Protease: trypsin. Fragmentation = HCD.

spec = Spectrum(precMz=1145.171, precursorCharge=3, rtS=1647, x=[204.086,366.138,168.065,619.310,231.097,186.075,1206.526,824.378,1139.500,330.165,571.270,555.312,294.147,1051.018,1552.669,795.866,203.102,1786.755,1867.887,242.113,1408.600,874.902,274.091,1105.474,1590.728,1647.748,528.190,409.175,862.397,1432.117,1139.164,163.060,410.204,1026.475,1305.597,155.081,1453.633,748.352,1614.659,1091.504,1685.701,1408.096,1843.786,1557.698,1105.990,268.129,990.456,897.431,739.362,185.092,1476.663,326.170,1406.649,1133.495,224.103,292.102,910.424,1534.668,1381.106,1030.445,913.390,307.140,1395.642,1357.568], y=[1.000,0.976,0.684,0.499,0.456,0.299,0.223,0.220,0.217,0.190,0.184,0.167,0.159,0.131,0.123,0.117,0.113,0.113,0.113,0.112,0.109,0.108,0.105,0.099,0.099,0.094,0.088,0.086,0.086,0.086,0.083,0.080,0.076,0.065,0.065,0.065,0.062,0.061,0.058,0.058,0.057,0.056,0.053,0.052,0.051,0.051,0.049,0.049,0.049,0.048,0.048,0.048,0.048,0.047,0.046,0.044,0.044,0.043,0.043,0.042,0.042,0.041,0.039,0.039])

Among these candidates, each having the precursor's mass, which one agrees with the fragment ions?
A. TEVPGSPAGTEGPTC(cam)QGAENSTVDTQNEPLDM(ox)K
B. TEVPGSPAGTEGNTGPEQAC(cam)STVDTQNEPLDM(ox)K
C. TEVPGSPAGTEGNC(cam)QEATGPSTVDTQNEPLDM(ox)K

Candidate C. Count the b and y ions that match: 18 for A, 18 for B and 29 for C.

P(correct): 0.99
Annotated peaks: internal-PG (155.08); internal-SP (185.09); a2+ (203.10); internal-PGS-H2O (224.10); b2+ (231.10); internal-PGS (242.11); y2+ (294.15); internal-EVP (326.17); b3+ (330.17); y3+ (409.18); internal-PGSPA (410.20); y5-CH4SO+ (555.31); b6+ (571.27); y5+ (619.31); b8+ (739.36); y6+ (748.35); y14++ (795.87); y15++ (824.38); y7+ (862.40); y16++ (874.90); b10+ (897.43); y17++ (910.42); y8+ (990.46); b11+ (1026.48); y9+ (1091.50); parent-H2O+++ (1139.16); parent-NH3+++ (1139.50); y10+ (1206.53); y11+ (1305.60); b14+ (1357.57); y12+ (1406.65); y27++ (1432.12); y30++ (1552.67); y14+ (1590.73); b16+ (1614.66); y15+ (1647.75); b17+ (1685.70); b18+ (1786.76); b19+ (1843.79)